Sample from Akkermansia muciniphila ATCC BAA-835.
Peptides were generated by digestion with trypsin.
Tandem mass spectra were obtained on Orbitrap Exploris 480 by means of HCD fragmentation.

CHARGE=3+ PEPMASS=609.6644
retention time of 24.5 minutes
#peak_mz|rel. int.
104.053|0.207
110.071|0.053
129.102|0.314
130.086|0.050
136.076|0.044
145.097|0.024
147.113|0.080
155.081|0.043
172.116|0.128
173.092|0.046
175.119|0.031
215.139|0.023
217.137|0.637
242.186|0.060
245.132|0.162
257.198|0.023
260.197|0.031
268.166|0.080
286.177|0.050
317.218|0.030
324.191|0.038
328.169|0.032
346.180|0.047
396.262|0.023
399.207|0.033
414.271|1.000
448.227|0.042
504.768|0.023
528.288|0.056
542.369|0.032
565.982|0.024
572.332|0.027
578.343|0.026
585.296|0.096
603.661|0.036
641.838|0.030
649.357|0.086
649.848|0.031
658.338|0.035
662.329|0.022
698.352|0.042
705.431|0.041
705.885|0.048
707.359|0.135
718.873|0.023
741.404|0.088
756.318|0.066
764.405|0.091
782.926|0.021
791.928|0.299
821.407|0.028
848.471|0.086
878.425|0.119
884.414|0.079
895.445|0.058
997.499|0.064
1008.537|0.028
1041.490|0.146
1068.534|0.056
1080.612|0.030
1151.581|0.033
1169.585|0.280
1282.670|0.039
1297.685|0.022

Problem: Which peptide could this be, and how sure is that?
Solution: MLTALKKYGYEDPGLK (99%)

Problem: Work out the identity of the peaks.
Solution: y_4 at 414.271, a_2 at 217.137, y_1-18 at 129.102, y_14^2 at 791.928, y_10 at 1169.585, M immonium at 104.053, b_2 at 245.132, y_9 at 1041.490, b_12^2 at 707.359, y_8 at 878.425, y_10^2 at 585.296, y_13^2 at 741.404, y_15^2 at 848.471, y_1 at 147.113, PGL internal at 268.166, y_2-18 at 242.186, y_14^3 at 528.288, y_1-17 at 130.086, LTA internal at 286.177, y_12^2 at 705.885, b_3 at 346.180, TA internal at 173.092, Y immonium at 136.076, PG internal at 155.081, b_12-18^2 at 698.352, parent-18^3 at 603.661, y_6 at 658.338, y_10-18 at 1151.581, b_4-18 at 399.207, b_3-18 at 328.169, y_2 at 260.197, b_11^2 at 649.848, y_3 at 317.218, y_7 at 821.407, y_15^3 at 565.982, TA-28 internal at 145.097, y_4-18 at 396.262, KK internal at 257.198, LT internal at 215.139, y_11 at 1297.685, y_14-18^2 at 782.926